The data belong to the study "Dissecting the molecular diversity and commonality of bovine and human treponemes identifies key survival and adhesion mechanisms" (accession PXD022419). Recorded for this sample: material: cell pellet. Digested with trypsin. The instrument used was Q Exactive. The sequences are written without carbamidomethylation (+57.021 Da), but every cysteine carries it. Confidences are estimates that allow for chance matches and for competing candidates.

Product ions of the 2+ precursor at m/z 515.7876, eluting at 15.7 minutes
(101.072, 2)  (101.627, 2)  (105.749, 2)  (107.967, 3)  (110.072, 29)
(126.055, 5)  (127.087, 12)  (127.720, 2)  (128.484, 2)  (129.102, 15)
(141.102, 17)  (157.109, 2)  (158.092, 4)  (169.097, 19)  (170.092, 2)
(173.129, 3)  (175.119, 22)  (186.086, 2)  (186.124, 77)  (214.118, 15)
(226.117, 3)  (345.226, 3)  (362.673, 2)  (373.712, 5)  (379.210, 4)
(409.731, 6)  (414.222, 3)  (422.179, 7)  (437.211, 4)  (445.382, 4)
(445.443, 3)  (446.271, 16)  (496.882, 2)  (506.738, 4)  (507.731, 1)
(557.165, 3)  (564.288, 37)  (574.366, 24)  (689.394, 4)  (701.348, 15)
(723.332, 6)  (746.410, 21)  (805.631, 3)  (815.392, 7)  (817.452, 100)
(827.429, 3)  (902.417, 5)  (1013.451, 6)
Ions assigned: y8 817.45, a2 186.12, y5 574.37, y1 175.12, y7 746.41, y4 446.27, b2 214.12, y7^2+ 373.71, y1-NH3 158.09, y6 689.39, y3 345.23, y1-H2O 157.11
Best hit: NVAGDKTAVR
Reliability: 99%
Alternative assignments: -
Molecular formula: C42H75N15O15
Calculated monoisotopic mass: 1029.5567 Da
Backbone bonds with an ion: 7 of 9
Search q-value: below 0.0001
Protein: Aminotransferase class V-fold PLP-dependent enzyme (FUT82_07715, A0A0B7GV82)
Observed mass: 1029.561 Da
Order not shown by the fragments: N1-V2, A8-V9